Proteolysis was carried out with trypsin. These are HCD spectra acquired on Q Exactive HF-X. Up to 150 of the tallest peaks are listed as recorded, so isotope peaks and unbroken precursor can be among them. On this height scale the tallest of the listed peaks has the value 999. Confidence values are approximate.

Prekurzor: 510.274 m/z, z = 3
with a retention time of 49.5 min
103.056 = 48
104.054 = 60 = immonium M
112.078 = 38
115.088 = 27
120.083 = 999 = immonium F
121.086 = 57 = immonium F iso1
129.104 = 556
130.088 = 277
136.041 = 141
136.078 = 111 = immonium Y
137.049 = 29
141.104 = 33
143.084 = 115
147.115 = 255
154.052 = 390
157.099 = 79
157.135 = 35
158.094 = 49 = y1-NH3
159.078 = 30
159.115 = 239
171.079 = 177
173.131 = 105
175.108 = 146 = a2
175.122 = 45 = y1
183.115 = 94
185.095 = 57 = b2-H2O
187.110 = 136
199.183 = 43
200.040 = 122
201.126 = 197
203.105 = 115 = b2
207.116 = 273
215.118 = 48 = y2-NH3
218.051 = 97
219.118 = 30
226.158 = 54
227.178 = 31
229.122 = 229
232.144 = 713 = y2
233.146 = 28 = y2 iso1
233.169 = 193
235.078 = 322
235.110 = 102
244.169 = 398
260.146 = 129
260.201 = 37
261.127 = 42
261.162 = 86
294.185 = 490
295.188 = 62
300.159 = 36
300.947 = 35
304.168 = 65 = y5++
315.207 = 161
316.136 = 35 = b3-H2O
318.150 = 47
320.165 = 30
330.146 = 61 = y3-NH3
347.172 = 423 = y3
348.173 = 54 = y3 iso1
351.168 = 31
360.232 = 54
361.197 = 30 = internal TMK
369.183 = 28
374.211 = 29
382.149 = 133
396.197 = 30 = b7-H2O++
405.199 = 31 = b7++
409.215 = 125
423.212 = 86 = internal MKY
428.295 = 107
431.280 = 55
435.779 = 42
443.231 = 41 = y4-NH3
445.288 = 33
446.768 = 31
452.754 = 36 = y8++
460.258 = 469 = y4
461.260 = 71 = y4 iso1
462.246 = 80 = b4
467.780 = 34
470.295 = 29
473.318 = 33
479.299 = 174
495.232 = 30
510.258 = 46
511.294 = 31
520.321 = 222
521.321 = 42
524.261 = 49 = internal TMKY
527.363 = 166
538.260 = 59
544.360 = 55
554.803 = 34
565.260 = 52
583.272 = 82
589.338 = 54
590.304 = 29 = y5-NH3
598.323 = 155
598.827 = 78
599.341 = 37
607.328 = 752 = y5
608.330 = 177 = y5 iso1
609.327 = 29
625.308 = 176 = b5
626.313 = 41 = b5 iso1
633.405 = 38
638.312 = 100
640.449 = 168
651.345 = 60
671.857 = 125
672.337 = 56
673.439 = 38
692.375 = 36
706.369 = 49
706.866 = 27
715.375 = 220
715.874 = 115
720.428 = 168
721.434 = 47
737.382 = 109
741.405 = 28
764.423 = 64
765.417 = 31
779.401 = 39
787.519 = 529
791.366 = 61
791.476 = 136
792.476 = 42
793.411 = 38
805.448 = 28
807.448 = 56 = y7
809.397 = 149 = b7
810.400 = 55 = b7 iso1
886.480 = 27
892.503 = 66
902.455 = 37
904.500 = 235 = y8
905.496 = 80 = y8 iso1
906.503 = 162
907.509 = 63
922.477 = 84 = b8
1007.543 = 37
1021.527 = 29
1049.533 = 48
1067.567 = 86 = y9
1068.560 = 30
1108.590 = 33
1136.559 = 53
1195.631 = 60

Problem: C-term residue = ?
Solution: R, that is, arginine.

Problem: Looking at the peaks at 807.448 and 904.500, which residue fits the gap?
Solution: A residue mass of 97.053, that of proline (P), matches the observed gap of 97.052.

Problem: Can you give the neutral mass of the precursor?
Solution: Mass (neutral) 1527.800 Da, computed as (m/z − 1.00728) × 3.

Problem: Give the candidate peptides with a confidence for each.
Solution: TTMKYPSIFLDGR - confident, 99%
Likely also present: LDASLPYLK, 2+, precursor 510.30. Ions: y1 147.12, b2 229.12, y2 260.20, b3 300.16, y4 520.32, y5 633.41, y7 791.48, y8 906.50